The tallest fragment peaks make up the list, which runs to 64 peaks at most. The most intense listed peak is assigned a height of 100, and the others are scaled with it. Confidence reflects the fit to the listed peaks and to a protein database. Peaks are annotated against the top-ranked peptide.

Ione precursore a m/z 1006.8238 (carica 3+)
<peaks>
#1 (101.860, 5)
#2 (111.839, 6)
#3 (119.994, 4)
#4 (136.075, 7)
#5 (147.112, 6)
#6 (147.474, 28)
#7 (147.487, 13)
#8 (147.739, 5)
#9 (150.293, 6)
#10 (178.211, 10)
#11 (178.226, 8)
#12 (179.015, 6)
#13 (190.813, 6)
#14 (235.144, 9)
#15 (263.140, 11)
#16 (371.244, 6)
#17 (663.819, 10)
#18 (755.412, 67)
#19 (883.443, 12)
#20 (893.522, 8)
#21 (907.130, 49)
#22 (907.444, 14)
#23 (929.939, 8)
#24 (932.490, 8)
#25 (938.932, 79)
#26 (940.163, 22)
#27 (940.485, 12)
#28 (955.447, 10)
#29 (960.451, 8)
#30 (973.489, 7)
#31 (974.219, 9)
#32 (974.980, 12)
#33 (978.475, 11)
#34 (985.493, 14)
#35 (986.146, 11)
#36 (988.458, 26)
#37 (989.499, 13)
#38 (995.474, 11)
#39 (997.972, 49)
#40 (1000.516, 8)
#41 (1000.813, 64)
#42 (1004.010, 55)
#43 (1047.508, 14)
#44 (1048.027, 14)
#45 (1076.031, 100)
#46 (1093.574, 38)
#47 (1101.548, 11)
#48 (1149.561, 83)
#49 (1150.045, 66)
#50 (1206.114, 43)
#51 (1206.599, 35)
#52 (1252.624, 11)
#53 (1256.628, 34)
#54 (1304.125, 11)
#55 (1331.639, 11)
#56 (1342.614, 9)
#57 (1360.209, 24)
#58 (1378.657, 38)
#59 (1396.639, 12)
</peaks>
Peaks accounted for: y1 +K (147.112) | y6 (755.412) | y11(2+) (663.819) | y17(2+) (955.447) | y18(2+) +P (1004.010) | y19(2+) +S (1047.508) | y20(2+) +G (1076.031) | y21(2+) +F (1149.561) | y22(2+) +L (1206.114) | y23(2+) +T (1256.628) | y25(2+) +DE (1378.657) | b2 +YV (263.140) | y18-NH3(2+) (995.474) | b8-H2O (907.444) | a2 (235.144) | parent-H2O(3+) (1000.813) | Y immonium (136.075) | y19(2+) isotope (1048.027) | y21(2+) isotope (1150.045) | y22(2+) isotope (1206.599)
Possible identities:
1. YVDETLFGSPAGTRPTPPDFDPPWVEK (confidence 90%)
Modifications: none
Calculated monoisotopic mass: 3017.4447 Da
Precursor error: +1.6 ppm
Share of listed intensity explained: 54%
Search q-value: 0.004
Observed mass: 3017.450 Da
Specificity: one end was not made by the enzyme

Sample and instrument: Measured on Orbitrap Fusion ETD (HCD). The sample consists of synthetic peptides.